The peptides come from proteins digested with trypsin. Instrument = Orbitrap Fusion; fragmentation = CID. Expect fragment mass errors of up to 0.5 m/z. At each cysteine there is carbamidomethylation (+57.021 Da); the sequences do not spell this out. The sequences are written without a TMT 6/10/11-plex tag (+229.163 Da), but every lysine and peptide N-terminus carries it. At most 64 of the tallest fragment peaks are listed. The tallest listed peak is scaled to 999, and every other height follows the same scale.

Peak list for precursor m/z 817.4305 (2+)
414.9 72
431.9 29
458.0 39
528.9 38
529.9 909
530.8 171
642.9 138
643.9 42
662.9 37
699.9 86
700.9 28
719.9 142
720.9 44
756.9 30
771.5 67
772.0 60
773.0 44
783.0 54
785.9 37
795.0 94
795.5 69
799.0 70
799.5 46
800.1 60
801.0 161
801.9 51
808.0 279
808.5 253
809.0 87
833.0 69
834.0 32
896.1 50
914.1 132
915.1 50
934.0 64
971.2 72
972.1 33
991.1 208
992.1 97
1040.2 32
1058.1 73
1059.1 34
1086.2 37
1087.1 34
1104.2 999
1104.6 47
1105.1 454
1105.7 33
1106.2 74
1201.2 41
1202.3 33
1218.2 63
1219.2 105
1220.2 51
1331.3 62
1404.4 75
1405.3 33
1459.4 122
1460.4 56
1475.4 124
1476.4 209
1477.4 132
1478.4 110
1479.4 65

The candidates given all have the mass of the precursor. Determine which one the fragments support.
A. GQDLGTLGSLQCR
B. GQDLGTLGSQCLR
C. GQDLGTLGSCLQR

Select C (GQDLGTLGSCLQR).

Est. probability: 0.99
Annotation: 662.9 = y5; 719.9 = y6; 833.0 = y7; 934.0 = y8; 991.1 = y9; 1104.2 = y10; 1219.2 = y11; 414.9 = b2; 529.9 = b3; 642.9 = b4; 699.9 = b5; 801.0 = b6; 914.1 = b7; 971.2 = b8; 1058.1 = b9; 1218.2 = b10; 1331.3 = b11; 1459.4 = b12; 1086.2 = y10-H2O; 783.0 = b6-H2O; 896.1 = b7-H2O; 1040.2 = b9-H2O; 808.0 = p-H2O²⁺; 530.8 = b3 M+1; 643.9 = b4 M+1; 700.9 = b5 M+1; 720.9 = y6 M+1; 801.9 = b6 M+1; 834.0 = y7 M+1; 915.1 = b7 M+1; 972.1 = b8 M+1; 992.1 = y9 M+1; 1059.1 = b9 M+1; 1220.2 = y11 M+1; 1460.4 = b12 M+1